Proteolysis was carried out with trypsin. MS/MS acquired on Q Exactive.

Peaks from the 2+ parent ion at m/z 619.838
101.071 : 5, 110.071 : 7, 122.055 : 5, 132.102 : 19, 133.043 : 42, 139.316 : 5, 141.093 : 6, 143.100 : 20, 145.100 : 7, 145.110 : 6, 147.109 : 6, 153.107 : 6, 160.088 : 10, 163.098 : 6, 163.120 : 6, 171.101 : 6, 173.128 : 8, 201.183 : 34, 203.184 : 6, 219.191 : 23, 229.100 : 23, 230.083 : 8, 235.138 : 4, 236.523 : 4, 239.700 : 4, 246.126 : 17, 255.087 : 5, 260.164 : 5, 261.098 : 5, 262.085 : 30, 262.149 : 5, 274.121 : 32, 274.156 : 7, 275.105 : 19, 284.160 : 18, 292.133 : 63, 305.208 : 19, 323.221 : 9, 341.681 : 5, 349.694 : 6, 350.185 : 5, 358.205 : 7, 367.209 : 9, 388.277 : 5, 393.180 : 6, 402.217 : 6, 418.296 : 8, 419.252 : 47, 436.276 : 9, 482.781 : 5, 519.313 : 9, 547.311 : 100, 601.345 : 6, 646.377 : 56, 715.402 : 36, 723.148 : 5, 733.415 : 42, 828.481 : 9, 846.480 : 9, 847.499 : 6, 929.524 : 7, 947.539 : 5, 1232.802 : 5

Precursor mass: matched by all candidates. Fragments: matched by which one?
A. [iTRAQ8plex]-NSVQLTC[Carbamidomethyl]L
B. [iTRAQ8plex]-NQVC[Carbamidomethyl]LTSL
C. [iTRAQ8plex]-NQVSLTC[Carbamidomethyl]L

The answer is C. Number of matched b and y ions: 6 for A, 4 for B and 8 for C.

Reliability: confident
Fragment matches: 101.071 = Imm-Q, 132.102 = y1, 133.043 = Imm-C(cam), 262.085 = internal TC[Carbamidomethyl], 274.121 = y2-H2O, 292.133 = y2, 393.180 = y3, 419.252 = b1, 519.313 = a2, 547.311 = b2, 646.377 = b3, 715.402 = b4-H2O, 733.415 = b4, 828.481 = b5-H2O, 929.524 = b6-H2O, 947.539 = b6